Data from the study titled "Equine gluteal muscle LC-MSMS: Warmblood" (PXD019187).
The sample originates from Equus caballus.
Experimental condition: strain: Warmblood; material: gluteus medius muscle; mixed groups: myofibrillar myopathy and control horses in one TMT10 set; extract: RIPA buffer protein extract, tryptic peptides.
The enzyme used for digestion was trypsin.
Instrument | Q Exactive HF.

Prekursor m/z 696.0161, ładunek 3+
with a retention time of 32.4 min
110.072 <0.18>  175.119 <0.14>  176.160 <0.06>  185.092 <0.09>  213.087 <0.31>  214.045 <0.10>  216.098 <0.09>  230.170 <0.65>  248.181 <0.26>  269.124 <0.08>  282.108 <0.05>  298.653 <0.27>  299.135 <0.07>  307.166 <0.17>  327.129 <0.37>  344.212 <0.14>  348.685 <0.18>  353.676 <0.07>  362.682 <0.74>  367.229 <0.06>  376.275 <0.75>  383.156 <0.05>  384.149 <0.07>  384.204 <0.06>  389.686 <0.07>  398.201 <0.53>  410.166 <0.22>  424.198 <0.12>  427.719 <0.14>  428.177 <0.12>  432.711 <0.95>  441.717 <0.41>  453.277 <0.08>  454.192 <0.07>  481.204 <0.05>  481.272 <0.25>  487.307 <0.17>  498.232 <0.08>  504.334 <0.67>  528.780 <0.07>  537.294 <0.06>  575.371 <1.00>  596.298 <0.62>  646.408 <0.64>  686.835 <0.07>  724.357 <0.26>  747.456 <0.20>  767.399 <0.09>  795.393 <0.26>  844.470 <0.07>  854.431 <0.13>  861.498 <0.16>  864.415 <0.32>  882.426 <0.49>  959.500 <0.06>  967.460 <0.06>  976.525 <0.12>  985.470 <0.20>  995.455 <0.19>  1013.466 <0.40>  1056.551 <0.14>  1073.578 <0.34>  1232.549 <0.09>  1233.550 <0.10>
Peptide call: [TMT6plex]-NHDQASMPDNTAAQK[TMT6plex] (0.99)
Calculated monoisotopic mass: 2085.0315 Da | Bonds covered: 14 of 14 | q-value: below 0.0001 | Protein: Myosin heavy chain 14 (MYH14, A0A9L0STC4) | Location: 471-485 | Observed mass: 2085.026 Da | Residues whose order the peaks leave open: none
Peaks accounted for: 110.072 is imm. H | 185.092 is internal PD-CO | 213.087 is internal PD | 216.098 is internal NT | 230.170 is cleaved tag | 298.653 is b3++ | 327.129 is internal PDN | 344.212 is b1 | 353.676 is b4-H2O++ | 362.682 is b4++ | 376.275 is y1 | 389.686 is b5-NH3++ | 398.201 is b5++ | 428.177 is internal PDNT | 432.711 is b6-H2O++ | 441.717 is b6++ | 453.277 is a2 | 481.272 is b2 | 487.307 is y2-NH3 | 498.232 is b7-H2O++ | 504.334 is y2 | 528.780 is y8-NH3++ | 537.294 is y8++ | 575.371 is y3 | 596.298 is b3 | 646.408 is y4 | 724.357 is b4 | 747.456 is y5 | 767.399 is a5 | 795.393 is b5 | 844.470 is y6-NH3 | 854.431 is a6 | 861.498 is y6 | 864.415 is b6-H2O | 882.426 is b6 | 959.500 is y7-NH3 | 976.525 is y7 | 985.470 is a7 | 995.455 is b7-H2O | 1013.466 is b7 | 1056.551 is y8-NH3 | 1073.578 is y8